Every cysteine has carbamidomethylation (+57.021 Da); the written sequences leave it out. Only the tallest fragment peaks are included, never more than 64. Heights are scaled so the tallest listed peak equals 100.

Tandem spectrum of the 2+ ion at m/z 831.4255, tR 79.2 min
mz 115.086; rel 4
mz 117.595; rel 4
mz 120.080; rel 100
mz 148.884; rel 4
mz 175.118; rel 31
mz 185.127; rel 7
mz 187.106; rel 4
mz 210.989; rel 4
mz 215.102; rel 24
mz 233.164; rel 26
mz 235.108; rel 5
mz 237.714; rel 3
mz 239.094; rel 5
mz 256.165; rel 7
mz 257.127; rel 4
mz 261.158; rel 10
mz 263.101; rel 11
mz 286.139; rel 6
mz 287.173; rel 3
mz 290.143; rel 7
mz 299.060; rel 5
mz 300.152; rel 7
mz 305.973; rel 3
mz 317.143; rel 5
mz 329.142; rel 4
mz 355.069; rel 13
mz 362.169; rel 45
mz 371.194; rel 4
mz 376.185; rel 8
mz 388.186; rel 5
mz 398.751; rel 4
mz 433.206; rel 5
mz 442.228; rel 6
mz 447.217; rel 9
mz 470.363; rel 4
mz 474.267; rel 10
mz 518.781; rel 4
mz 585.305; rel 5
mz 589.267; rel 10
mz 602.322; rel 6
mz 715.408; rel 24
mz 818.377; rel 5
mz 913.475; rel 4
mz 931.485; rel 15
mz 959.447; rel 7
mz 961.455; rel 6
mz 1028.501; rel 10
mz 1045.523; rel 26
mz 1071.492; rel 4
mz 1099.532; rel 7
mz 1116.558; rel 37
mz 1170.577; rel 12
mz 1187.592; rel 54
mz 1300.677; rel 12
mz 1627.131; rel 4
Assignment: VDFIAANTDLQALDR
Assignment confidence: firm
Elemental formula: C72H116N20O25 | Monoisotopic mass: 1660.8420 Da | Mass error: -3.4 ppm | Intensity explained: 78% | Order not fixed by the main ion series: V1-D2, T8-D9, A12-L13
Fragment assignments: 175.118 = y1, 290.143 = y2, 474.267 = y4, 602.322 = y5, 715.408 = y6, 931.485 = y8, 1045.523 = y9, 1116.558 = y10, 1187.592 = y11, 1300.677 = y12, 215.102 = b2, 362.169 = b3, 913.475 = y8-18, 1028.501 = y9-17, 1099.532 = y10-17, 1170.577 = b11-18, 187.106 = a2, 185.127 = int IA, 233.164 = int FI-28, 235.108 = int DF-28, 256.165 = int IAA, 261.158 = int FI, 263.101 = int DF, 300.152 = int ALD, 376.185 = int DFI, 120.080 = immonium F

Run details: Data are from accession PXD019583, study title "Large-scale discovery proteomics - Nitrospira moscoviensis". Sample species: Nitrospira moscoviensis. The sample: run type: fraction series; strain: M-1; genome: NZ_CP011801.1; material: cells; medium: NOB mineral salts medium with nitrite; setting: membrane bioreactor, steady state; extract: soluble protein fraction, high pH reversed-phase fractionated; fraction: high pH fraction 4. The protein sample was treated with trypsin for digestion. MS used: Q Exactive.